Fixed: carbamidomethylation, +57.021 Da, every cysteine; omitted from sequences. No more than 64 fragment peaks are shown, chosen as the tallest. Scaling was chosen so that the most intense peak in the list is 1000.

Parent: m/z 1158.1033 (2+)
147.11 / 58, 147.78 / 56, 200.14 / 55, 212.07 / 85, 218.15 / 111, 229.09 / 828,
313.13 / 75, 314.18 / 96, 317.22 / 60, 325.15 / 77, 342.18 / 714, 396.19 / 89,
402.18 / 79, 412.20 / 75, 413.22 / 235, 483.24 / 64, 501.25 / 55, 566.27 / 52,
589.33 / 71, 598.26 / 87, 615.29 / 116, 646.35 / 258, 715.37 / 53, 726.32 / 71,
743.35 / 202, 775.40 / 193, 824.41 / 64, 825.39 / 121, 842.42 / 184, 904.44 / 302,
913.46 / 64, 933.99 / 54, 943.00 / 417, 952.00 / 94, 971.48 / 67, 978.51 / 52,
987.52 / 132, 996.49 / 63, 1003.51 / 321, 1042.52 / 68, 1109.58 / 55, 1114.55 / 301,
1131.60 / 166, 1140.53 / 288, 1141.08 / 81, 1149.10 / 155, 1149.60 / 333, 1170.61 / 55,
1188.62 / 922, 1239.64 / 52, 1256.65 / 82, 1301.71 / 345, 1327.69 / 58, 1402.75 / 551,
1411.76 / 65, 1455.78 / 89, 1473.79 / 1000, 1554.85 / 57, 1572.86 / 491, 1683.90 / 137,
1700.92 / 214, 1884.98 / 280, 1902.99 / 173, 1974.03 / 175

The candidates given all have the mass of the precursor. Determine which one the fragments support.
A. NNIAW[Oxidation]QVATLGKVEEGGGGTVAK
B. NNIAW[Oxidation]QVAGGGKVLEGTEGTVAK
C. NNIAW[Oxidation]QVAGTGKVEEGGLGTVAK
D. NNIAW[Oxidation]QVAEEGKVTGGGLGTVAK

NNIAW[Oxidation]QVATLGKVEEGGGGTVAK (A). b and y ions matched: 27 for A, 18 for B, 19 for C and 20 for D.

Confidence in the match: 99%
Peaks accounted for:
147.11  y1
200.14  y2-H2O
212.07  b2-NH3
218.15  y2
229.09  b2
314.18  a3
317.22  y3
325.15  b3-NH3
342.18  b3
396.19  b4-NH3
402.18  internal AW[Oxidation]Q
413.22  b4
501.25  internal NIAW[Oxidation]
589.33  y7
598.26  b5-NH3
615.29  b5
646.35  y8
726.32  b6-NH3
743.35  b6
775.40  y9
824.41  b7-H2O
825.39  b7-NH3
842.42  b7
904.44  y10
913.46  b8
943.00  y19-H2O²⁺
952.00  y19²⁺
978.51  y20-H2O²⁺
987.52  y20²⁺
996.49  b9-H2O
1003.51  y11
1109.58  b10-H2O
1131.60  y12
1149.10  precursor-H2O²⁺
1149.60  precursor-NH3²⁺
1170.61  y13-H2O
1188.62  y13
1301.71  y14
1402.75  y15
1411.76  b13
1455.78  y16-H2O
1473.79  y16
1554.85  y17-H2O
1572.86  y17
1683.90  y18-NH3
1700.92  y18
1884.98  y19-H2O
1902.99  y19
1974.03  y20